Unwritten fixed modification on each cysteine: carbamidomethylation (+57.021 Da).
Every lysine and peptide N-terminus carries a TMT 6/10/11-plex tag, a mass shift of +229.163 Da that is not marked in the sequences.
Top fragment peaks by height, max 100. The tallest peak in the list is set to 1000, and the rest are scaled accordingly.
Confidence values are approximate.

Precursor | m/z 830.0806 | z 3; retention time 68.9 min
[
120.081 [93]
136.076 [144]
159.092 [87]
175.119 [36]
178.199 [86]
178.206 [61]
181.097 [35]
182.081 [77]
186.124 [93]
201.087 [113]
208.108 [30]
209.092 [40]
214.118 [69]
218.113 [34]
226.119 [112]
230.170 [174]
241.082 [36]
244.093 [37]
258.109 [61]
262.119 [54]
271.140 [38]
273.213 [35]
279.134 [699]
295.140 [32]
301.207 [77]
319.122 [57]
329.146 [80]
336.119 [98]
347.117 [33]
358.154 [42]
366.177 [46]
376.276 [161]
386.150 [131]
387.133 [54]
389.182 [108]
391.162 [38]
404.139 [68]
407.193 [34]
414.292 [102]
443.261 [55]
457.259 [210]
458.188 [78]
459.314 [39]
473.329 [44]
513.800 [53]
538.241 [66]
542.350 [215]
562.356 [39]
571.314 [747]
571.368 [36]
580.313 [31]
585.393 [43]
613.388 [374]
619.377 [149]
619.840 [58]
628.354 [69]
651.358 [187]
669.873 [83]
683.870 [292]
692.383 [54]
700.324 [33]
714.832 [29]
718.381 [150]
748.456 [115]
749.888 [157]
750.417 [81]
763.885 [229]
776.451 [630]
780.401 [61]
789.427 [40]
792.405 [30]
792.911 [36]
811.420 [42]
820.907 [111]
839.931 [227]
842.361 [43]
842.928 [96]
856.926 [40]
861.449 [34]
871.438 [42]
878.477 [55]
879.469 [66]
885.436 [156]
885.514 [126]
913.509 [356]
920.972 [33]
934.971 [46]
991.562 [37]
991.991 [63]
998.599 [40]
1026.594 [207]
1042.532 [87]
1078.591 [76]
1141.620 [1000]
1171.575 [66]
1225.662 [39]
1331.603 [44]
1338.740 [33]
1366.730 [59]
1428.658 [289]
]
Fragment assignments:
  136.076 Y immonium
  159.092 W immonium
  182.081 y1+
  186.124 int. VN-CO
  214.118 int. VN
  226.119 int. PQ
  230.170 tag ion
  271.140 int. GVN
  273.213 a1+
  279.134 y2+
  301.207 b1+
  319.122 int. CW-CO
  347.117 int. CW
  366.177 int. HLD
  386.150 int. PQC
  389.182 y3-H2O+
  404.139 int. CWG
  407.193 y3+
  414.292 b2+
  457.259 b6++
  513.800 b7++
  542.350 b3+
  571.314 b8++
  585.393 a4+
  613.388 b4+
  619.840 b9++
  683.870 b10++
  748.456 a5+
  763.885 b11++
  776.451 b5+
  856.926 b12++
  885.436 b13++
  885.514 a6+
  913.509 b6+
  934.971 b14++
  991.991 b15++
  998.599 a7+
  1026.594 b7+
  1141.620 b8+
  1338.740 a10+
  1366.730 b10+
Peptide candidates:
1) ALQAYHLDPQCWGVNVQPY: 0.99
Modifications: only the fixed ones | Calculated mass: 2487.2208 Da | Precursor error: -0.3 ppm | Matched intensity: 64% | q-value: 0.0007 | Protein: Serine hydroxymethyltransferase, cytosolic (Shmt1, P50431) | Location: 94-112 | Neutral mass: 2487.220 Da | Residues the ladder does not order: none

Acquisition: Organism: Mus musculus. Conditions of this sample: run type: fraction series; material: liver; genotype: Hlcs floxed; time: 24 h fasted; tmt mix: eGFP-injected control and iCre-injected Hlcs liver knockout; fraction: 8. Proteins were digested with trypsin. Spectra were acquired by HCD fragmentation; the instrument was Orbitrap Fusion Lumos.